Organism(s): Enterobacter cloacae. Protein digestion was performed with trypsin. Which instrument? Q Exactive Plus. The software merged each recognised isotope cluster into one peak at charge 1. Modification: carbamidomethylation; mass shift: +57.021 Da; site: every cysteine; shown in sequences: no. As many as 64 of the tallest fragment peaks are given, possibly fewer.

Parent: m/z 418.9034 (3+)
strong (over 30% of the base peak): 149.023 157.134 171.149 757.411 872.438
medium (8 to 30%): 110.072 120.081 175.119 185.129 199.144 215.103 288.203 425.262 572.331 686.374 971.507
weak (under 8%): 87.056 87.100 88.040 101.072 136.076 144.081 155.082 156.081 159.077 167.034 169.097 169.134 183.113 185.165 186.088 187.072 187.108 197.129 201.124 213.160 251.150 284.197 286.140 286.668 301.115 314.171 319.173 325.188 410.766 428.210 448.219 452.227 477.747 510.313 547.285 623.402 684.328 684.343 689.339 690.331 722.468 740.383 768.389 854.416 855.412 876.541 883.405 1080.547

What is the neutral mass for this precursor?
Result 1253.688 Da; calc: (m/z − 1.00728) × 3.

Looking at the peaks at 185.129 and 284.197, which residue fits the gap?
Difference 99.068, in line with valine (V) (residue mass 99.068).

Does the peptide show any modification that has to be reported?
No, none.

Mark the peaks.
175.119: y1
288.203: y2
425.262: y3
572.331: y4
286.668: y4^2+
686.374: y5
757.411: y6
872.438: y7
971.507: y8
185.129: b2
284.197: b3
740.383: y6-NH3
855.412: y7-NH3
428.210: y7-NH3^2+
477.747: y8-NH3^2+
157.134: a2
159.077: int(DA-CO)
171.149: int(VV-CO)
185.165: int(LV-CO)
186.088: int(AN)
187.072: int(DA)
187.108: int(VD-CO)
199.144: int(VV)
213.160: int(LV)
215.103: int(VD)
251.150: int(HL)
286.140: int(VDA)
301.115: int(DAN)
314.171: int(VVD)
87.056: imm. N
88.040: imm. D
110.072: imm. H
120.081: imm. F

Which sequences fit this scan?
#1 ALVVDANFHLR (prob. 99%)

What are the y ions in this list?
y1, y2, y3, y4, y5, y6, y7 and y8.

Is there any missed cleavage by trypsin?
No.

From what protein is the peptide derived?
Inosine-5'-monophosphate dehydrogenase (guaB, A0ABD0BPL7), residues 183 to 193.